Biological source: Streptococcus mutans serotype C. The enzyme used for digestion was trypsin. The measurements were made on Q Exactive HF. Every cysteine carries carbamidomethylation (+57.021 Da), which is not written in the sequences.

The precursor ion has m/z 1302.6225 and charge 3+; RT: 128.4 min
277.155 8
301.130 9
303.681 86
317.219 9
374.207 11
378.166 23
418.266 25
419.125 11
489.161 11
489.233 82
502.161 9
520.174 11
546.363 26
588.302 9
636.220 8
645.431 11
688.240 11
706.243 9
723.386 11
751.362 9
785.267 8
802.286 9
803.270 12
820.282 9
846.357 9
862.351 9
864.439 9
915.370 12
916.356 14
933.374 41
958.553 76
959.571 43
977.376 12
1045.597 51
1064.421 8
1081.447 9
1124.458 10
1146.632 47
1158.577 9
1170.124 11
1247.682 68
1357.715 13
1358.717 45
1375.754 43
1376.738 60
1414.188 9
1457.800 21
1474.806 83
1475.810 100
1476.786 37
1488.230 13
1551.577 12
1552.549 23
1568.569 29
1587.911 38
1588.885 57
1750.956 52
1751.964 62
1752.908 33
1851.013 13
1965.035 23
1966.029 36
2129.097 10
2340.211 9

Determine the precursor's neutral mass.
3904.846 Da, which is the difference m/z − 1.00728 multiplied by 3.

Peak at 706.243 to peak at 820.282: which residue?
The residue matching the gap of 114.039 is asparagine (N), residue mass 114.043.

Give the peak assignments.
277.155 is int LY, 301.130 is int WN, 317.219 is y3, 374.207 is int PLY, 378.166 is int YDV, 418.266 is y4, 419.125 is int MGDD, 489.233 is int PLYD, 502.161 is b5-H2O, 520.174 is b5, 546.363 is y5, 588.302 is int PLYDV, 645.431 is y6, 688.240 is b6-H2O, 706.243 is b6, 751.362 is int PLYDVY, 802.286 is b7-H2O, 803.270 is b7-NH3, 820.282 is b7, 915.370 is b8-H2O, 916.356 is b8-NH3, 933.374 is b8, 958.553 is y9, 1045.597 is y10, 1146.632 is y11, 1247.682 is y12, 1357.715 is y13-H2O, 1358.717 is y13-NH3, 1375.754 is y13, 1457.800 is y14-NH3, 1474.806 is y14, 1475.810 is y14 isotope, 1551.577 is b14-NH3, 1568.569 is b14, 1587.911 is y15, 1750.956 is y16, 1751.964 is y16 isotope, 1965.035 is y18, 1966.029 is y18 isotope

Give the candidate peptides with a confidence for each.
TMGDDWNLFDGDSNPLYDVYIVQTTSPSEVKTVAK (99%)

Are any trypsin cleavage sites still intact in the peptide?
The count is 1, after K31.

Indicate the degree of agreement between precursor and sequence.
The calculated m/z comes out at 1302.6190, for an error of +2.6 ppm.